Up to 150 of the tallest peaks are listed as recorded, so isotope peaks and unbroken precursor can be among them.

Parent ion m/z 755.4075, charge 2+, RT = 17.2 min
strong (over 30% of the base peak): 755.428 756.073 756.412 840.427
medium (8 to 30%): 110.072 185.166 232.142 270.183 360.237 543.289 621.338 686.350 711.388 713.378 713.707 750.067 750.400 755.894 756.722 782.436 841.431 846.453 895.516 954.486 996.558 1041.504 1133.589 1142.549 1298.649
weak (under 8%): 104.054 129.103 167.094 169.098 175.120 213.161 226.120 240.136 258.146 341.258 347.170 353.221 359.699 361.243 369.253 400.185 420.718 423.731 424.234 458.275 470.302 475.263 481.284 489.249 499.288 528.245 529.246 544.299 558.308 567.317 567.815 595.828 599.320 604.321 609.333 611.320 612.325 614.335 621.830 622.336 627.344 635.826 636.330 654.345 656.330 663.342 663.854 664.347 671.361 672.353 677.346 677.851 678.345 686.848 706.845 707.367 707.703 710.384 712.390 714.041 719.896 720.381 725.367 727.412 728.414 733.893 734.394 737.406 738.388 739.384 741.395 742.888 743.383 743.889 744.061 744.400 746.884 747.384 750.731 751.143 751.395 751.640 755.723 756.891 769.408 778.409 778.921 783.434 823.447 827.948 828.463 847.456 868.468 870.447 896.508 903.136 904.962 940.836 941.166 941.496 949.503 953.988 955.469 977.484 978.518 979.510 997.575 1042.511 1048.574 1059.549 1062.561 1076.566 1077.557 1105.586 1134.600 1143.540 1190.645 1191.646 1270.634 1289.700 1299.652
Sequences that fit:
  VIGVTSNPEAPVNGR, 0.90
Modifications: none
Molecular formula: C64H108N20O22
Precursor mass error: +3.8 ppm
Cleavages seen: 6 of 14
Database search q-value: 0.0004
Species: Acididesulfobacillus acetoxydans
Residues the ladder does not order: V1-I2, S6-N13
Fragment ions: y_1 (175.120), y_2 (232.142), b_2 (213.161), b_3 (270.183), b_4 (369.253), b_5 (470.302), y_7-NH3 (725.367), b_7-NH3 (654.345), a_2 (185.166), a_4 (341.258)
Looks chimeric with: RSTIYPQMVGHTIAVHDGRK [z=3] - y_3 (360.237), b_4 (458.275), y_4 (475.263), y_5 (612.325), b_5 (621.338), y_7 (782.436), b_7 (846.453), y_8 (895.516), b_9 (1076.566), b_10 (1133.589), y_11 (1190.645)

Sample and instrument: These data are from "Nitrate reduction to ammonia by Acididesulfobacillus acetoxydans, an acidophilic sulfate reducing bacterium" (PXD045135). Biological source: Acididesulfobacillus acetoxydans. Conditions of this sample: strain: DSM 29876; material: cells; medium: anoxic basal medium with glycerol and yeast extract; time: mid-exponential phase; treatment: sulfate as electron acceptor (20 mM sulfate). Proteins were proteolysed with trypsin. Data were collected with HCD fragmentation on Orbitrap Exploris 480.